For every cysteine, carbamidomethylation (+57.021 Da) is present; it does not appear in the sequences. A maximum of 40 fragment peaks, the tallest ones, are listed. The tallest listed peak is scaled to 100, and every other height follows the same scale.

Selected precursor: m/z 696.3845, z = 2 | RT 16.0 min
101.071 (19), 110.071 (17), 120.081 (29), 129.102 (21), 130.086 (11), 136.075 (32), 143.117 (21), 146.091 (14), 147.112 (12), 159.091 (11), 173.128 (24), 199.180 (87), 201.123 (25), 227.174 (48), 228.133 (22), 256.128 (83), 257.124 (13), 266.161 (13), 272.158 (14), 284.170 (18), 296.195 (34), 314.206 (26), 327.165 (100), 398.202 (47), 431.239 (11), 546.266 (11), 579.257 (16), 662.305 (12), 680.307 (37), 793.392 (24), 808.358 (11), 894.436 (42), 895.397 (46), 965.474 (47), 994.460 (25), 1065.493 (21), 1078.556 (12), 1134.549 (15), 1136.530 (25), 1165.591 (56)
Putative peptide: LLSLATLTSEQ[+0.9840]SK 0.90
Modified residues: deamidation on Q11 | Molecular formula: C60H106N14O23 | Calculated mass: 1390.7555 Da | Precursor error: -0.8 ppm | Intensity explained: 46% | Bond coverage: 8 of 12 | Protein match: Eukaryotic translation initiation factor 3 subunit M (eif3m, Q54KZ8) | Precursor neutral mass: 1390.754 Da | Order taken from the database: S9-S12
Peak assignments:
101.071 19 unknown
110.071 17 unknown
120.081 29 unknown
129.102 21 y1-H2O
130.086 11 y1-NH3
136.075 32 unknown
143.117 21 unknown
146.091 14 unknown
147.112 12 y1
159.091 11 unknown
173.128 24 LS-CO internal
199.180 87 a2
201.123 25 LS internal
227.174 48 b2
228.133 22 unknown
256.128 83 unknown
257.124 13 unknown
266.161 13 unknown
272.158 14 SLA internal
284.170 18 unknown
296.195 34 b3-H2O
314.206 26 b3
327.165 100 unknown
398.202 47 unknown
431.239 11 unknown
546.266 11 unknown
579.257 16 y5
662.305 12 unknown
680.307 37 y6
793.392 24 y7
808.358 11 unknown
894.436 42 y8
895.397 46 unknown
965.474 47 y9
994.460 25 unknown
1065.493 21 unknown
1078.556 12 y10
1134.549 15 unknown
1136.530 25 unknown
1165.591 56 y11

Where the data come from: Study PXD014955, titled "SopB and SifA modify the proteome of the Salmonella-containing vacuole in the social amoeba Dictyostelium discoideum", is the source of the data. Organisms in this study: Dictyostelium discoideum and Salmonella enterica subsp. enterica serovar Typhimurium str. 14028S. Sample conditions: fraction: gel slice 6. Protein digestion was performed with trypsin. The fragmentation method was HCD, and the measurements were made on Q Exactive.